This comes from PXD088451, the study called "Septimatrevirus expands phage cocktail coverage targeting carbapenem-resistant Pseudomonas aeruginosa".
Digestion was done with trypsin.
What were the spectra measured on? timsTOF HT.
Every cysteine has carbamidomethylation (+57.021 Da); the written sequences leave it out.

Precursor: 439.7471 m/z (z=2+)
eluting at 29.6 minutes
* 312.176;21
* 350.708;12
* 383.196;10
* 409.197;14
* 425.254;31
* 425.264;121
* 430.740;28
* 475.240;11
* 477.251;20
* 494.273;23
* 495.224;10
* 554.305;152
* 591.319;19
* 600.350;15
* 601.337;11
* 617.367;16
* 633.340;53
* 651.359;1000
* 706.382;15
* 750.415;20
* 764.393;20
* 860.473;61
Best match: QVPELHR (very high, 99%)
Elemental formula: C38H63N13O11; Monoisotopic mass: 877.4770 Da; Precursor error: +3.0 ppm; Share of listed intensity explained: 83%
Labelled peaks: {"312.176": "y2", "425.264": "y3", "430.740": "precursor-H2O^2", "554.305": "y4", "633.340": "y5-H2O", "651.359": "y5", "750.415": "y6"}